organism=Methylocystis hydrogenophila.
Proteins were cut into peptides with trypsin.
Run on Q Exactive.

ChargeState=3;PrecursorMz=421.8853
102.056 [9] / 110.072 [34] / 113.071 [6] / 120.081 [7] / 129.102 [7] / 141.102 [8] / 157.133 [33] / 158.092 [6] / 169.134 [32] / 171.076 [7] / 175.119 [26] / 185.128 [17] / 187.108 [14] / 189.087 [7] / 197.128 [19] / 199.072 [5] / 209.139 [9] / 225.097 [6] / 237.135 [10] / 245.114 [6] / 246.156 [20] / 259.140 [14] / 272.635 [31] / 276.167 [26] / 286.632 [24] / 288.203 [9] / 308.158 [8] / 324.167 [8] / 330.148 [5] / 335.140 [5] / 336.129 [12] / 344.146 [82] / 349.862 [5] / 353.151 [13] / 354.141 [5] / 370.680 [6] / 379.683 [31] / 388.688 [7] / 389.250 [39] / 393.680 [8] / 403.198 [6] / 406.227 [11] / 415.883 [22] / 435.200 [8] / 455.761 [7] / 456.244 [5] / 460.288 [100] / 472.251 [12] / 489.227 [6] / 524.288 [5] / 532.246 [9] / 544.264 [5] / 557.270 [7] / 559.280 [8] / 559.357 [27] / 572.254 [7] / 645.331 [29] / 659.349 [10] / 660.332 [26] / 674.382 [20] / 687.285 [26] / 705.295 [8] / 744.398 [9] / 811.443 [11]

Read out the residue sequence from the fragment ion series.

Neutral precursor mass: 1262.634 Da, from m/z 421.8853 at charge 3+.

y series from the C-terminal end, starting value H2O + H+ (19.018):
y1 175.119: +156.101 = R
y2 276.167: +101.048 = T
y3 389.250: +113.083 = L/I
y4 460.288: +71.038 = A
y5 559.357: +99.069 = V
y6 674.382: +115.025 = D
y7 811.443: +137.061 = H
MH+ exceeds the last y ion by 452.20, corresponding to a stretch that the mass alone does not identify

Stepping through the b ions from the N-terminus, beginning from a proton (1.007):
b? 354.141: +353.134 = a stretch that the mass alone does not identify
b? 705.295: +351.154 = a stretch that the mass alone does not identify

b 354.141 plus y 811.443 differs from the neutral mass plus two protons by 99.06 = V

Reading, N- to C-terminus: {353.134}VHDVALTR (unresolved stretches are given as masses). Read L as L or I.

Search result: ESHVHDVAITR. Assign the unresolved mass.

353.134 Da is ESH, whose residues add up to 353.134.
Peptide mass: 1262.637 Da (calculated).

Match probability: 99%
Assigned peaks:
y1+	175.12
y2+	276.17
y3+	389.25
y4+	460.29
y5+	559.36
y6+	674.38
y7+	811.44
y7++	406.23
y8++	455.76
y9++	524.29
y9+++	349.86
b3+	354.14
b6+	705.30
b6++	353.15
y1-NH3+	158.09
y2-NH3+	259.14
b2-H2O+	199.07
b3-H2O+	336.13
b4-H2O+	435.20
b5-H2O+	572.25
b5-H2O++	286.63
b6-H2O+	687.29
b6-H2O++	344.15
b7-H2O++	393.68
a1+	102.06
a2+	189.09
precursor-H2O+++	415.88
internal-AI-CO	157.13
internal-AI	185.13
internal-HV-CO	209.14
internal-SH	225.10
internal-HV	237.14
internal-SHV	324.17
imm(H)	110.07